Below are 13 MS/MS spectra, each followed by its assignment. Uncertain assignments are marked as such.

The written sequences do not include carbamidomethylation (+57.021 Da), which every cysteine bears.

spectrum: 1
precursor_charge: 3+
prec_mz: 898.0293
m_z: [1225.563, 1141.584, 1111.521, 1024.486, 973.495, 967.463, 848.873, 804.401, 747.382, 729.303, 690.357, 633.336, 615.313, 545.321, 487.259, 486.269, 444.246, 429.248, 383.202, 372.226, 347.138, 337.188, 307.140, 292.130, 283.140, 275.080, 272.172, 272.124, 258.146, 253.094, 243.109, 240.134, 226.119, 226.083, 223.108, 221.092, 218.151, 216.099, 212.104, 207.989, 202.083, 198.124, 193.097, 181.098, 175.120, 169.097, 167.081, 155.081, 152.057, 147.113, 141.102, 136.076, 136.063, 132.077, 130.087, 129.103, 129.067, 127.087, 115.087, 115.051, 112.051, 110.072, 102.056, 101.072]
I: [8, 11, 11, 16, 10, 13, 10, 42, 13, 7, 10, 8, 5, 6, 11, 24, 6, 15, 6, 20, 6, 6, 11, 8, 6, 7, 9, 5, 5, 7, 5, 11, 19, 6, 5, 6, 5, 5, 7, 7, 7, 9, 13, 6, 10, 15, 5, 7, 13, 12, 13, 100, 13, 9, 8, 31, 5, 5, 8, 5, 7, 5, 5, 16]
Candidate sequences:
1. NCSKGGAS[Phospho]YGGGYQNSGYGGGFGGPQK - 45%
2. NCS[Phospho]KGGASYGGGYQNSGYGGGFGGPQK - 30%
3. NCSKGGASY[Phospho]GGGYQNSGYGGGFGGPQK - 5%
4. none of these - 20%
Peak identities, taking the likeliest candidate: 136.076 = Y immonium | 804.401 = y9 | 129.103 = y1-18 | 486.269 = y5 | 372.226 = y3 | 226.119 = PQ internal | 101.072 = Q immonium | 1024.486 = y11 | 429.248 = y4 | 747.382 = y8 | 193.097 = YG-28 internal | 967.463 = y10 | 147.113 = y1 | 1111.521 = y12 | 690.357 = y7 | 198.124 = PQ-28 internal | 130.087 = y1-17 | 633.336 = y6 | 1225.563 = y13 | 292.130 = YQ internal | 202.083 = NS internal | 212.104 = GGP internal | 155.081 = GP internal | 275.080 = b2 | 283.140 = GPQ internal | 221.092 = YG internal | 243.109 = QN internal | 127.087 = GP-28 internal | 129.067 = GA internal | 258.146 = y2-17 | 115.051 = GG internal

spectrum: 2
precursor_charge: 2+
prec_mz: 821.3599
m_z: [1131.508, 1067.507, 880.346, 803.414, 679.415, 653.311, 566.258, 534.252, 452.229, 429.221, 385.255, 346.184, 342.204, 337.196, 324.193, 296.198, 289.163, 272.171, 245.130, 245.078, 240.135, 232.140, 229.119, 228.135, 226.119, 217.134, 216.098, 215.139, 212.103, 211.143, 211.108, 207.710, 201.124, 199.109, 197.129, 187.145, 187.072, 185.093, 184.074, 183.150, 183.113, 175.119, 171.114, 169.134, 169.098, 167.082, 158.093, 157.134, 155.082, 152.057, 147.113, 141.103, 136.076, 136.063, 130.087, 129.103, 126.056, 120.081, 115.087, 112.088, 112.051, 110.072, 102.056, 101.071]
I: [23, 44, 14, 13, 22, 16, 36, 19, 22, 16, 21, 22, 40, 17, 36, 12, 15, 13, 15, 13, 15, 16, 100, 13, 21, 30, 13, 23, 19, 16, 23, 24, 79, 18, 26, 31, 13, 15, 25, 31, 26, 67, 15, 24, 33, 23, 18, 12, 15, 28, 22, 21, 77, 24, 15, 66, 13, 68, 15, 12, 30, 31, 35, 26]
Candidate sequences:
1. EVLAPFSM[Oxidation]S[Phospho]HTNGR - 60%
2. EVLAPFSM[Oxidation]SHT[Phospho]NGR - 35%
Peak identities, taking the likeliest candidate: 229.119 = b2 | 201.124 = a2 | 120.081 = F immonium | 175.119 = y1 | 342.204 = b3 | 324.193 = b3-18 | 102.056 = a1 | 110.072 = H immonium | 211.108 = b2-18 | 1131.508 = y10-98 | 346.184 = y3 | 158.093 = y1-17 | 653.311 = y6-98 | 232.140 = y2 | 429.221 = y4-18 | 112.088 = R-17 immonium

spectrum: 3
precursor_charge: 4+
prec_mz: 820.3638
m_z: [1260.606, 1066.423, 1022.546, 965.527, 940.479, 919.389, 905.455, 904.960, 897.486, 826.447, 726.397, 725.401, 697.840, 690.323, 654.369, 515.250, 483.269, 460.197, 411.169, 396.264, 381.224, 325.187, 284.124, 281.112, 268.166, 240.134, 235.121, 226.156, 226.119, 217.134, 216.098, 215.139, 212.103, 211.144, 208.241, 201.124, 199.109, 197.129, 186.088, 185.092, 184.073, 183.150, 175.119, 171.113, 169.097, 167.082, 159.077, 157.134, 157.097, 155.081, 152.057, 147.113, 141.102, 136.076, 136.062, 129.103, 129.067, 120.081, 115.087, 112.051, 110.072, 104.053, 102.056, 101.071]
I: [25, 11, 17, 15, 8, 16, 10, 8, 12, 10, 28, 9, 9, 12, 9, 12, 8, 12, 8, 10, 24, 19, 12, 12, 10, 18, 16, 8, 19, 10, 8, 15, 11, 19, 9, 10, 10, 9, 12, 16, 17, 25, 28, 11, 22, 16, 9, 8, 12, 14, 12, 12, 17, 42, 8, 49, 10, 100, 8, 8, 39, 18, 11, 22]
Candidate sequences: no peptide assigned

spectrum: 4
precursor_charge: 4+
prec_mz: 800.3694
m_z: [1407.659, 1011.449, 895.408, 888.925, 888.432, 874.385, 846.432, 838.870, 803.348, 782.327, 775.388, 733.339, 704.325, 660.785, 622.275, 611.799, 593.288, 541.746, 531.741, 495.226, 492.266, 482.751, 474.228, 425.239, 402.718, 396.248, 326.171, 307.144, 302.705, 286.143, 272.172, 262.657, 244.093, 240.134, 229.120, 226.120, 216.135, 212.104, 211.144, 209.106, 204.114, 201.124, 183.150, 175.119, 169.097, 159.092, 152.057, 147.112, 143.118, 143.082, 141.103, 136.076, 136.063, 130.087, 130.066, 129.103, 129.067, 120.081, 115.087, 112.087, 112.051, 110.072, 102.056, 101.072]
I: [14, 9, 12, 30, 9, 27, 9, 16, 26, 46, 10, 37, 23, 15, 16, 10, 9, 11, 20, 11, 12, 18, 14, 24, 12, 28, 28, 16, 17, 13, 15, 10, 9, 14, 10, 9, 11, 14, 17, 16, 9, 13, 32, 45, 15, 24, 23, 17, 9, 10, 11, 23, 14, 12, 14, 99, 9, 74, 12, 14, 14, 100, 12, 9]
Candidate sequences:
1. RRT[Phospho]QPIDDEEAGDIIPLDAHAGGGHSTCK as its M+2 isotope - 99%
Peak identities: 110.072 = H immonium | 129.103 = y1-18 | 782.327 = b13^2+ | 733.339 = b13-98^2+ | 183.150 = PI-28 internal | 326.171 = PID internal | 396.248 = b3-98 | 874.385 = y9 | 803.348 = y8 | 425.239 = b7-98^2+ | 704.325 = y14^2+ | 531.741 = b8^2+ | 482.751 = b8-98^2+ | 211.144 = PI internal | 147.112 = y1 | 307.144 = y2 | 209.106 = AH internal | 838.870 = b14^2+ | 660.785 = b10^2+ | 112.087 = R-17 immonium | 474.228 = b7^2+ | 1407.659 = y14 | 201.124 = ID-28 internal | 286.143 = GDI internal | 130.087 = y1-17 | 102.056 = E immonium | 895.408 = b15^2+ | 541.746 = y11^2+ | 495.226 = y4 | 262.657 = b4-98^2+ | 611.799 = b10-98^2+ | 229.120 = ID internal | 226.120 = QP internal | 244.093 = AGD internal | 129.067 = AG internal | 101.072 = Q immonium | 1011.449 = y10 | 846.432 = b15-98^2+

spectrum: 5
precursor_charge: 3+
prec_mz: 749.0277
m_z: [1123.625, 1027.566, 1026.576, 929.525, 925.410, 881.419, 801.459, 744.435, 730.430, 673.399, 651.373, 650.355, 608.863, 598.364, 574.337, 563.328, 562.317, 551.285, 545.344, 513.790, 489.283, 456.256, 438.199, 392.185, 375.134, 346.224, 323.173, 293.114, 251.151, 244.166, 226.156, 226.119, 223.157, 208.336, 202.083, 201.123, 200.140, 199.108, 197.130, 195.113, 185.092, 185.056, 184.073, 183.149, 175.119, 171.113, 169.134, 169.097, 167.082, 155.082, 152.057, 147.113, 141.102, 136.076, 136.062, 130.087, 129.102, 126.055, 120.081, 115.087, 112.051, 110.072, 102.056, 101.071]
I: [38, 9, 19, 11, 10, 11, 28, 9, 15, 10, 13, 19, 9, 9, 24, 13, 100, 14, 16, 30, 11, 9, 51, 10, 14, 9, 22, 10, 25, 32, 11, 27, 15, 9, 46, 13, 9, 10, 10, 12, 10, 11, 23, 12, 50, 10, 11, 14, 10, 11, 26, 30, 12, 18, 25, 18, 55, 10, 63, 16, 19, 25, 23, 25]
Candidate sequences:
1. S[Phospho]M[Oxidation]SAPPQDLVPPQAGALSNLR - 60%
2. SM[Oxidation]S[Phospho]APPQDLVPPQAGALSNLR - 35%
Peak identities, taking the likeliest candidate: 562.317 = y11^2+ | 438.199 = PPQD internal | 175.119 = y1 | 1123.625 = y11 | 513.790 = y10^2+ | 801.459 = y8 | 101.071 = Q immonium | 323.173 = PPQ internal | 650.355 = PPQDLV internal | 1026.576 = y10 | 730.430 = y7 | 551.285 = PPQDL internal | 375.134 = b4-98 | 929.525 = y9 | 489.283 = y4 | 925.410 = b9-98 | 673.399 = y6 | 456.256 = y9-18^2+ | 1027.566 = y10 isotope

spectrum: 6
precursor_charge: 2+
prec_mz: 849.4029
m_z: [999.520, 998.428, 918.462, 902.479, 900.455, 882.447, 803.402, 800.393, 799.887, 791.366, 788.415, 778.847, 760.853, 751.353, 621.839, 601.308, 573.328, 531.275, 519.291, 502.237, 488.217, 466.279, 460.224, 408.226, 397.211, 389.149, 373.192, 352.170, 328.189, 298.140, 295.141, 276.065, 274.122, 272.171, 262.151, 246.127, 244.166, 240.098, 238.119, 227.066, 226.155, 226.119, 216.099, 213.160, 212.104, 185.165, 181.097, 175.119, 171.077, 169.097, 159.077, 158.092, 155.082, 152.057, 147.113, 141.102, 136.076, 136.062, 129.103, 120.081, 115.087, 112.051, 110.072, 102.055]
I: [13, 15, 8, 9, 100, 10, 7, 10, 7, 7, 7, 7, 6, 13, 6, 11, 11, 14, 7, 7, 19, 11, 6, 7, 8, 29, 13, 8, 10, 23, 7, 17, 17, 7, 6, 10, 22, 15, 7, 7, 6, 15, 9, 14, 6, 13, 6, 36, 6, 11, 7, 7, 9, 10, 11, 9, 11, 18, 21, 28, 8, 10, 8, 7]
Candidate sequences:
1. VLDCLVPSQS[Phospho]AATTR - 50%
2. VLDCLVPS[Phospho]QSAATTR - 45%
Peak identities, taking the likeliest candidate: 900.455 = y9-98 | 175.119 = y1 | 389.149 = LDC internal | 488.217 = b4 | 998.428 = y9 | 213.160 = b2 | 373.192 = CLV internal | 999.520 = y10-98 | 185.165 = a2 | 601.308 = b5 | 800.393 = p-98^2+ | 328.189 = b3 | 158.092 = y1-17 | 502.237 = LDCL internal | 519.291 = y5 | 803.402 = y8-98 | 799.887 = y14^2+ | 791.366 = y14-17^2+ | 460.224 = a4

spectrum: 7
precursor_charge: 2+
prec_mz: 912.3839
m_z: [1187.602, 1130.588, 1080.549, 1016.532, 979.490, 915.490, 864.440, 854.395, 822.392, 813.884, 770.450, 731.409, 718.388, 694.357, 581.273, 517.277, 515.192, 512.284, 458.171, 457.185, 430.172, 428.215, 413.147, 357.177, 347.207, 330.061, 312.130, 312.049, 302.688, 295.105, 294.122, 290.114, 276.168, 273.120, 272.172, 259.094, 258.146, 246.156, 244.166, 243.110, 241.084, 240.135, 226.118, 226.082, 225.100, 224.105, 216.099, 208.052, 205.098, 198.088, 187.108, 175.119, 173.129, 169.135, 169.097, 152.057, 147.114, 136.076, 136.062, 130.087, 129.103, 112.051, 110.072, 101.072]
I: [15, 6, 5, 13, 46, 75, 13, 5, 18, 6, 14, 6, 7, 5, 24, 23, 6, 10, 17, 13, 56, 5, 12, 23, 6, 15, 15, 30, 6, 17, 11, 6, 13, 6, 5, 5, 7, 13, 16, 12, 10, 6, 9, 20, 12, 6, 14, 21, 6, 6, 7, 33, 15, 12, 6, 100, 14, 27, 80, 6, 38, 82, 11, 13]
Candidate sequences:
1. QNS[Phospho]YGNTPSTISM[Oxidation]TAR - 75%
2. QNSY[Phospho]GNTPSTISM[Oxidation]TAR - 15%
3. QNSYGNT[Phospho]PSTISM[Oxidation]TAR - 10%
Peak identities, taking the likeliest candidate: 915.490 = y9-64 | 979.490 = y9 | 175.119 = y1 | 136.076 = Y immonium | 581.273 = y5 | 517.277 = y5-64 | 226.082 = b2-17 | 312.130 = b3-98 | 1187.602 = y12-64 | 101.072 = a1 | 1016.532 = y10-64 | 246.156 = y2 | 225.100 = b2-18 | 243.110 = b2 | 1130.588 = y11-64 | 731.409 = y7-64 | 273.120 = GNT internal | 347.207 = y3 | 694.357 = y6

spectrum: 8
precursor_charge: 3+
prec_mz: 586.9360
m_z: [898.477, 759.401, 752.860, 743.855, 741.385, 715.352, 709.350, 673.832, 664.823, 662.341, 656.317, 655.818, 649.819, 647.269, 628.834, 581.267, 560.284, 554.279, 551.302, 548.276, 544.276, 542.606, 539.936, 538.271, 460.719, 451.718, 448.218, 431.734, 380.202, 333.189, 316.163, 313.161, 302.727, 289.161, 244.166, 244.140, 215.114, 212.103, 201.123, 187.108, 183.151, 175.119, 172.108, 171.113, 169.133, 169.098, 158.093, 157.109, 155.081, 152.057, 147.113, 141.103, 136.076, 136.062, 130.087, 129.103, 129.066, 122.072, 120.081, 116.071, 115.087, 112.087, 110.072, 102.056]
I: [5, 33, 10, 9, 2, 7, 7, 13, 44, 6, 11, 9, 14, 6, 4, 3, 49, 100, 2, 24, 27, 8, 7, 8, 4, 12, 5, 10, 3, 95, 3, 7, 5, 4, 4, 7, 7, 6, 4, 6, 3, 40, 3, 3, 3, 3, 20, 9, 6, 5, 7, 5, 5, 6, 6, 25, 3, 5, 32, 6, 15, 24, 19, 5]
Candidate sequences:
1. RSS[Phospho]SCSVRPTLDTGR - 60%
2. RSSS[Phospho]CSVRPTLDTGR - 30%
3. RSSSCS[Phospho]VRPTLDTGR - 5%
Peak identities, taking the likeliest candidate: 554.279 = p-98^3+ | 333.189 = y3 | 664.823 = b12-98^2+ | 175.119 = y1 | 759.401 = y7 | 544.276 = y5-17 | 112.087 = R-17 immonium | 158.093 = y1-17 | 451.718 = b8-98^2+ | 656.317 = b11^2+ | 752.860 = y14-98^2+ | 157.109 = y1-18 | 743.855 = b14-98^2+ | 313.161 = b3-98 | 709.350 = y13-98^2+ | 244.140 = b2 | 215.114 = y2-17 | 715.352 = b13-98^2+ | 647.269 = b6-98 | 662.341 = y6 | 187.108 = SV internal | 898.477 = y8-17 | 448.218 = y4 | 380.202 = y7^2+ | 169.098 = SV-18 internal | 316.163 = y3-17 | 581.267 = p-17^3+ | 741.385 = y7-18 | 551.302 = y10^2+

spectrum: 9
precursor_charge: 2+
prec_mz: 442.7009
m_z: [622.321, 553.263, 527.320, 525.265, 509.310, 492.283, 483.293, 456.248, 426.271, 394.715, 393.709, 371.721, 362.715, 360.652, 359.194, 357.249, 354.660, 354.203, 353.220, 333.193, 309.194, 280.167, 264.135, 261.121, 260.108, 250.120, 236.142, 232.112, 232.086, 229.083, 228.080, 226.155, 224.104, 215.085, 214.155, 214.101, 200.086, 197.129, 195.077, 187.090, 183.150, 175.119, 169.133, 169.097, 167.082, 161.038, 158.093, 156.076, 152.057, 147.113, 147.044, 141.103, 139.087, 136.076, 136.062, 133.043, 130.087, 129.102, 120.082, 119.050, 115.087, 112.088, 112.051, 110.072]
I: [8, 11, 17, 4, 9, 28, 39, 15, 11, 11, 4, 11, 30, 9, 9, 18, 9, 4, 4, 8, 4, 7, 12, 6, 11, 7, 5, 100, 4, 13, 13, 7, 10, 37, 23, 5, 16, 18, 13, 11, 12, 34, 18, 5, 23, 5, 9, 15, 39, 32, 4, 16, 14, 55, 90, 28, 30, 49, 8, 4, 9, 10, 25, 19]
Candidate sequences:
1. CVTS[Phospho]PIK - 95%
Peak identities: 232.112 = a2 | 129.102 = y1-18 | 147.113 = y1 | 130.087 = y1-17 | 133.043 = a1 | 357.249 = y3 | 527.320 = y5-98 | 260.108 = b2 | 426.271 = y4-98 | 393.709 = p-98^2+

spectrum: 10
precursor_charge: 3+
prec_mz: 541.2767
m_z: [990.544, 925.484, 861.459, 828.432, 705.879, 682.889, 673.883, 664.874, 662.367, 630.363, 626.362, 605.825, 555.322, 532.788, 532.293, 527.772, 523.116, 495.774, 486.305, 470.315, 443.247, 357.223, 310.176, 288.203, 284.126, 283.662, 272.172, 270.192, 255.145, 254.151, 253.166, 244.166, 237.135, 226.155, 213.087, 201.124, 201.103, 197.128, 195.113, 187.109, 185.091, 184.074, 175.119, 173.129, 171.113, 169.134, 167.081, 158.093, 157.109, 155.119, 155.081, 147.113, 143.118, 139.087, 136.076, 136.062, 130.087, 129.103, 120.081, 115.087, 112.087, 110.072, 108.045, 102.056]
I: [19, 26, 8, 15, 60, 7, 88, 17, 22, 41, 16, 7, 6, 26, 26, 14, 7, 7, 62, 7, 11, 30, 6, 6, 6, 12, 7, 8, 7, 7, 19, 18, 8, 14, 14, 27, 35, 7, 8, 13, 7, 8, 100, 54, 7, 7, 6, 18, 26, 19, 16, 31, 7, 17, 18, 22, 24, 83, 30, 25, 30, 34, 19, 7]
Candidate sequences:
1. LSLRPPSM[Oxidation]AS[Phospho]PTIR - 98%
Peak identities: 175.119 = y1 | 486.305 = y4 | 705.879 = y13-98^2+ | 173.129 = a2 | 357.223 = SLR internal | 112.087 = R-17 immonium | 201.124 = b2 | 157.109 = y1-18 | 662.367 = y12-98^2+ | 158.093 = y1-17 | 626.362 = y6-98 | 527.772 = y10-98^2+ | 270.192 = y2-18 | 605.825 = y11-98^2+ | 555.322 = y5-98 | 288.203 = y2

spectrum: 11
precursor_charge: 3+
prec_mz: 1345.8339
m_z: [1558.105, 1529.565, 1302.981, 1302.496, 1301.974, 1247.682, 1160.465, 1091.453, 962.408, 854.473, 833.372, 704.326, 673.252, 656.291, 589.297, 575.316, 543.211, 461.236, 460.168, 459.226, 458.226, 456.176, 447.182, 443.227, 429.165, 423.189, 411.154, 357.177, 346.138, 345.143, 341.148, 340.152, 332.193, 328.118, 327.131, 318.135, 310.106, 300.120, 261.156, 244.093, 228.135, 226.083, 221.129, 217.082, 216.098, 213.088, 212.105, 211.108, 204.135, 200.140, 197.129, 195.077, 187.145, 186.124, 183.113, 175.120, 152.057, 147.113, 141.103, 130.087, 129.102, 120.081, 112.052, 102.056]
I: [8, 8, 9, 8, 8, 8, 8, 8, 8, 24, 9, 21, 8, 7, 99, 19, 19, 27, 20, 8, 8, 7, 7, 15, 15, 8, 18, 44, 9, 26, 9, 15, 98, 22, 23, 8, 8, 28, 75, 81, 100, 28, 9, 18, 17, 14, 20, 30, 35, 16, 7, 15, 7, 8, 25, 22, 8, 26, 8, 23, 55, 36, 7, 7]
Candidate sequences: unknown

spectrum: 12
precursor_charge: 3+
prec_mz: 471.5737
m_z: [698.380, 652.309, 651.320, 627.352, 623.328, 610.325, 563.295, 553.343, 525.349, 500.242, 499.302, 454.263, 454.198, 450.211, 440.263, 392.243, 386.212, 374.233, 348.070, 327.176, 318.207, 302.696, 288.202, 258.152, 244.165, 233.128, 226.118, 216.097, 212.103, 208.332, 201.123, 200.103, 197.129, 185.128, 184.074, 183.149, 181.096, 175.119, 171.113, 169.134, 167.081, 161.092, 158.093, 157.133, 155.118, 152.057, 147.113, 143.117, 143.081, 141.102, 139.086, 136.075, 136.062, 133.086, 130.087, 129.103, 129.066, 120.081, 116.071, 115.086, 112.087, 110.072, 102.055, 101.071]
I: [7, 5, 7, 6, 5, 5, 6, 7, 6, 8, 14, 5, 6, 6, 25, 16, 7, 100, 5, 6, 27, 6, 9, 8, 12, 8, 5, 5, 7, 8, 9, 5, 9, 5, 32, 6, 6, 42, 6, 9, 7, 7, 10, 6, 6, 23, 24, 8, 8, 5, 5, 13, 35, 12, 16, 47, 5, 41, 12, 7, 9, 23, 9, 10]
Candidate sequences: no peptide assigned

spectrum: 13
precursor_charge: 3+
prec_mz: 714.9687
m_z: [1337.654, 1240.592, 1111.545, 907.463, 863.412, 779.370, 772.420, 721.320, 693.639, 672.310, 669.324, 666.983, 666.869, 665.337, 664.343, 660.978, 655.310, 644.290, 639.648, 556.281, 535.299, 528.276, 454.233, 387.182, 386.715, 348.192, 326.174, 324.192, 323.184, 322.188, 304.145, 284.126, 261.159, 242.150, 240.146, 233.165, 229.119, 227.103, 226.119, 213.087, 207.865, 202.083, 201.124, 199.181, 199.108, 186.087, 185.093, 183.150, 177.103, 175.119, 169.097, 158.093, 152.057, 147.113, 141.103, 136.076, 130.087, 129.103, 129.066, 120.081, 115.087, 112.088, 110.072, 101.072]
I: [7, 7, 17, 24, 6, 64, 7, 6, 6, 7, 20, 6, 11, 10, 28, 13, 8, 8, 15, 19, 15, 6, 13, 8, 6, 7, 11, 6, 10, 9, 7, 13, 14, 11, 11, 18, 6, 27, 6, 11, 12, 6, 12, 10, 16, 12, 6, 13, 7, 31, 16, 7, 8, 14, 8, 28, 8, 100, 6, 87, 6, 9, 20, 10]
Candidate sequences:
1. RM[Oxidation]TM[Oxidation]SS[Phospho]PEGFKDENVFR - 55%
2. RM[Oxidation]T[Phospho]M[Oxidation]SSPEGFKDENVFR - 30%
3. RM[Oxidation]TM[Oxidation]S[Phospho]SPEGFKDENVFR - 15%
Peak identities, taking the likeliest candidate: 120.081 = F immonium | 779.370 = y6 | 175.119 = y1 | 664.343 = y5 | 907.463 = y7 | 669.324 = y11^2+ | 556.281 = y9^2+ | 1111.545 = y9 | 535.299 = y4 | 454.233 = y7^2+ | 284.126 = PEG internal | 240.146 = b2-64 | 665.337 = y5 isotope | 112.088 = R-17 immonium | 322.188 = y2 | 387.182 = b3-18 | 1337.654 = y11 | 1240.592 = y10 | 158.093 = y1-17 | 304.145 = b2 | 693.639 = p-64^3+

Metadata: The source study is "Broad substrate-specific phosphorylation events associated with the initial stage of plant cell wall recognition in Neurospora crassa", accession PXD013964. This sample is of Neurospora crassa origin. Spectra from Q Exactive.